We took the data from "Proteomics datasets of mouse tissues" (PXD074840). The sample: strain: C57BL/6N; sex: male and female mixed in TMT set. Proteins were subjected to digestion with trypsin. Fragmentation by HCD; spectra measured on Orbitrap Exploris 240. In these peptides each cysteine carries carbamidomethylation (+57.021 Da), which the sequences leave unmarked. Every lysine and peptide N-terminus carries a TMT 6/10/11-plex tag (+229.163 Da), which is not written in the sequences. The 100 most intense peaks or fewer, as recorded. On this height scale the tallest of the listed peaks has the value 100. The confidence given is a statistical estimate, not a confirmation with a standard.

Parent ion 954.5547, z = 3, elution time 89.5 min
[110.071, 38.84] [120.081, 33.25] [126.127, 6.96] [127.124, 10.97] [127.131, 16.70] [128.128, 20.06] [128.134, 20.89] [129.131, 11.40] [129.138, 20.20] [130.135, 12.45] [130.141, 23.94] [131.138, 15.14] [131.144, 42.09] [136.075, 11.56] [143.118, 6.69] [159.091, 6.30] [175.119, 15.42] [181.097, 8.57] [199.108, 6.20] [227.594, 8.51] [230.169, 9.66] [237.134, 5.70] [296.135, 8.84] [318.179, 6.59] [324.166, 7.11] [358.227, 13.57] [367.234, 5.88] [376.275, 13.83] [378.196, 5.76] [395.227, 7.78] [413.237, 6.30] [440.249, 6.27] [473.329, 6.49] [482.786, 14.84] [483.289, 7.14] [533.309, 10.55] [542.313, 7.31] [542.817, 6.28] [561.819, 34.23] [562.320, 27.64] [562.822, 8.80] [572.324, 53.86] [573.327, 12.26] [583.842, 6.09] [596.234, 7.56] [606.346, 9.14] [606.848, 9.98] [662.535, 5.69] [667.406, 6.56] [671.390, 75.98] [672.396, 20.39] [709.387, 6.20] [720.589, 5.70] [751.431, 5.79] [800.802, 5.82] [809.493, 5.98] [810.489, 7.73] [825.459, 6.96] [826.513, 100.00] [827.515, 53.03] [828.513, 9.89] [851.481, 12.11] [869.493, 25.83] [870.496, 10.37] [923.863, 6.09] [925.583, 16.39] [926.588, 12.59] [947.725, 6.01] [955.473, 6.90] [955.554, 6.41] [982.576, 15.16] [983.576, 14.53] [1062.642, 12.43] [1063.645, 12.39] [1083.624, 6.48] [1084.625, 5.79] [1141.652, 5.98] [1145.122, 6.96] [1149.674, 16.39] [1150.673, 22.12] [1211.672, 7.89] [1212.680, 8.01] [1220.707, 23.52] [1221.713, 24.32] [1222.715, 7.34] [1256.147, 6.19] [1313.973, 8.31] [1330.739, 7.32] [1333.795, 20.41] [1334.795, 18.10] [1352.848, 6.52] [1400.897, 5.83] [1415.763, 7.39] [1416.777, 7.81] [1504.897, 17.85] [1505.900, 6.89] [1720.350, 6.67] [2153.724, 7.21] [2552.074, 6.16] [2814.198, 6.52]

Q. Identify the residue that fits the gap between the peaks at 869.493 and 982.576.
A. Observed 113.083, residue mass 113.084, matched to leucine or isoleucine (L/I).

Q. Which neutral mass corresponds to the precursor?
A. M = (m/z − 1.00728) × 3 = 2860.642 Da.

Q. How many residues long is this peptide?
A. Number of residues: 25.

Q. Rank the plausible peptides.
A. QVDVPTLTGAFGILASHVPTLQVLR
Reliability: 99%
Other candidates: nothing close

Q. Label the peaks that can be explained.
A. y7 at 826.513; b4 at 671.390; b3 at 572.324; y7 isotope at 827.515; tag reporter at 131.144; H immonium at 110.071; F immonium at 120.081; b6 at 869.493; y11 isotope at 1221.713; tag reporter at 130.141; y11 at 1220.707; y10 isotope at 1150.673; tag reporter at 128.134; y12 at 1333.795; b4 isotope at 672.396; tag reporter at 129.138; tag reporter at 128.128; y12 isotope at 1334.795; tag reporter at 127.131; y8 at 925.583; y10 at 1149.674; y1 at 175.119; b7 at 982.576; tag reporter at 131.138; b7 isotope at 983.576; b1 at 358.227; y8 isotope at 926.588; tag reporter at 130.135; y9 at 1062.642; y9 isotope at 1063.645; b3 isotope at 573.327; b6-H2O at 851.481; tag reporter at 129.131; tag reporter at 127.124; b6 isotope at 870.496; y7 2nd isotope at 828.513; cleaved tag at 230.169; int. ASH at 296.135; int. PT-H2O at 181.097; b10 isotope at 1212.680; b10 at 1211.672; b12 isotope at 1416.777; b12 at 1415.763; y11 2nd isotope at 1222.715; int. SHV at 324.166; tag reporter at 126.127; int. FGI at 318.179; y12++ at 667.406; b8 at 1083.624; int. PTLT at 413.237; int. PTLQ at 440.249; int. PT at 199.108; y7-NH3 at 809.493; b8 isotope at 1084.625; int. HV at 237.134

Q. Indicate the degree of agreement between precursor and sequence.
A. The error is +1.6 ppm, given a calculated m/z of 954.5532.